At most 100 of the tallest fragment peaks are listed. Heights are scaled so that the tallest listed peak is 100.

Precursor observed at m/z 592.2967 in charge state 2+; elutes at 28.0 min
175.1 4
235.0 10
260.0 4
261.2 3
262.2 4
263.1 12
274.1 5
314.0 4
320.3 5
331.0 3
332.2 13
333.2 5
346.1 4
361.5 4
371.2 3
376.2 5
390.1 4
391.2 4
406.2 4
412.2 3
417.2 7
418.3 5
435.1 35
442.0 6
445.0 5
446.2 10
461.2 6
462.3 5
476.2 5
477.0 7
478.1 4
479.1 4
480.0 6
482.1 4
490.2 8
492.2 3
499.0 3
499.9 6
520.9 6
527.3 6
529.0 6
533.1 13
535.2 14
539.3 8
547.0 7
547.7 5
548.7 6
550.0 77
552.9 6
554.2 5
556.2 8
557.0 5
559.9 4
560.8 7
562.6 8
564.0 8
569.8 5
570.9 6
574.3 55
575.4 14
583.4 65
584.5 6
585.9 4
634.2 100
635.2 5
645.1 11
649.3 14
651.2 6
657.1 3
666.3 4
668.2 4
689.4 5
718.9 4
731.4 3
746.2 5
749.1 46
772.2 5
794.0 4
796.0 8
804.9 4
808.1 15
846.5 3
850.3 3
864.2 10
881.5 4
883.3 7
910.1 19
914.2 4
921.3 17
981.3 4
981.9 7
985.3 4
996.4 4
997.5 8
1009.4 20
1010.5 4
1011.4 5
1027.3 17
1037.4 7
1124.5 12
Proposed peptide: RYDDVFNVR
How sure: near certain
Cleavages seen: 8 of 8
Measured neutral mass: 1182.579 Da
Residues whose order the peaks leave open: none
Ion assignments: 274.1 -> y2 | 435.1 -> b3 | 533.1 -> b4-17 | 535.2 -> y4 | 550.0 -> b4 | 583.4 -> parent-18(2+) | 634.2 -> y5 | 635.2 -> y5 M+1 | 649.3 -> b5 | 749.1 -> y6 | 796.0 -> b6 | 864.2 -> y7 | 910.1 -> b7 | 1009.4 -> b8 | 1010.5 -> b8 M+1 | 1027.3 -> y8

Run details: The proteins underwent trypsin digestion. Fragment spectra were generated by CID and measured on Orbitrap Fusion Lumos. MS2 resolution: low (0.5 m/z tolerance).